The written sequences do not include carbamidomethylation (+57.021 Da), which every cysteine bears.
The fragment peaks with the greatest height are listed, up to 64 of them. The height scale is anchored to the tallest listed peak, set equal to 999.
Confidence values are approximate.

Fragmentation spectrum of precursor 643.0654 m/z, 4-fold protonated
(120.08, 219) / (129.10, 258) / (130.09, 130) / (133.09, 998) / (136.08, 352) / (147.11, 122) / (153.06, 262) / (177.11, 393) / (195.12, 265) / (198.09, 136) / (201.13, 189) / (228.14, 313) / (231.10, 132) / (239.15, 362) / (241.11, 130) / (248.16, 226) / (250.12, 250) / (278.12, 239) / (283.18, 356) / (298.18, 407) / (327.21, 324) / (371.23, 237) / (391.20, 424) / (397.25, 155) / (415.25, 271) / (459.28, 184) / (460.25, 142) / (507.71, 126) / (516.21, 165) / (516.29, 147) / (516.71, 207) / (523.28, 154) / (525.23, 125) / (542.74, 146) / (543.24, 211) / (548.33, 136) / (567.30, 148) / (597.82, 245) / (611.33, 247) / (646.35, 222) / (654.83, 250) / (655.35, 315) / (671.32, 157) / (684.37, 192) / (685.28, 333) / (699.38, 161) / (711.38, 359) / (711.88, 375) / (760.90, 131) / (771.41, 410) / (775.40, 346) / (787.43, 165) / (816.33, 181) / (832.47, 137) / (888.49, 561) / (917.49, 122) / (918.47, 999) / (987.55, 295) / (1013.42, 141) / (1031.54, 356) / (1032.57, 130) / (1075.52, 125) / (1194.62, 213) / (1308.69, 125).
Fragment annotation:
| m/z | ion |
|---|---|
| 147.11 | y1 |
| 248.16 | y2 |
| 684.37 | y6 |
| 771.41 | y7 |
| 918.47 | y8 |
| 1031.54 | y9 |
| 1194.62 | y10 |
| 597.82 | y10 2+ |
| 654.83 | y11 2+ |
| 711.38 | y12 2+ |
| 760.90 | y13 2+ |
| 129.10 | y1-H2O |
| 130.09 | y1-NH3 |
| 685.28 | b6-H2O |
| 816.33 | b7-H2O |
| 516.21 | b9-H2O 2+ |
| 516.71 | b9-NH3 2+ |
| 231.10 | a2 |
| 327.21 | internal VLN |
| 391.20 | internal LNY |
| 120.08 | F immonium |
| 136.08 | Y immonium |
| 711.88 | y12 2+ iso1 |
Leading candidate: EENKSDMNTVLNYIFSHAQ(+0.98)VTK
Confidence in the match: highly likely
Elemental formula: C111H173N29O39S; Error: +6.2 ppm; Intensity explained: 40%; Bond coverage: 10 of 21; Organism: Homo sapiens; Measured neutral mass: 2568.232 Da

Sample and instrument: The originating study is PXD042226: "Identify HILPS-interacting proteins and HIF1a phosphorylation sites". The origin of the sample is Homo sapiens. The sample: material: RNA pull-down eluate; treatment: bait: biotinylated antisense HILPS RNA (control). The digestion used trypsin. MS/MS on Q Exactive, fragmentation by HCD.